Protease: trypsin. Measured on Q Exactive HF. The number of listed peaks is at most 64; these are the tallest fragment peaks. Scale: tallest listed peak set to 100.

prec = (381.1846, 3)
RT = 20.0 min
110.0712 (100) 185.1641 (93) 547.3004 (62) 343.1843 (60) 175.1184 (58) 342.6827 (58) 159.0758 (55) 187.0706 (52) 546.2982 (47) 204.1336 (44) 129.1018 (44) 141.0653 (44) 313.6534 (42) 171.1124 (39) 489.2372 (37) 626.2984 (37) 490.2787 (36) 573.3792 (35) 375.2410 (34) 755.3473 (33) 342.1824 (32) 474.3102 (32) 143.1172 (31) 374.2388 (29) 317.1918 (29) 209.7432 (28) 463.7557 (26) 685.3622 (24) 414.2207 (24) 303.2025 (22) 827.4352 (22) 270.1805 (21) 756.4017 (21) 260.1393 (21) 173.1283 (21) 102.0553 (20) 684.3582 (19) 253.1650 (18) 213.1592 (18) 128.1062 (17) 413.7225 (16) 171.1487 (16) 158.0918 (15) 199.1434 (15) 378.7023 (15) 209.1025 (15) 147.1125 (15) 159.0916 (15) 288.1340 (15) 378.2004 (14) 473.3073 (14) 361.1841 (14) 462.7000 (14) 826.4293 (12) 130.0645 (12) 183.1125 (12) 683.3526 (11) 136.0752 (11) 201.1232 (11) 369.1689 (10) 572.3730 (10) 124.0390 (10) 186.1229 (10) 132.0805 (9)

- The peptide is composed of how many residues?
  10 amino acid residues.

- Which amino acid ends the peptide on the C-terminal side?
  R = arginine.

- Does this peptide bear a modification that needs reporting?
  No, none to report.

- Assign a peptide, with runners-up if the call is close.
  1) VTWEHGDAAR 99%

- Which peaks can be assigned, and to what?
  175.1184 is y1 | 317.1918 is y3 | 489.2372 is y5 | 626.2984 is y6 | 313.6534 is y6^2+ | 755.3473 is y7 | 201.1232 is b2 | 158.0918 is y1-NH3 | 369.1689 is y7-H2O^2+ | 462.7000 is y8-NH3^2+ | 183.1125 is b2-H2O | 173.1283 is a2 | 102.0553 is imm E | 110.0712 is imm H | 159.0916 is imm W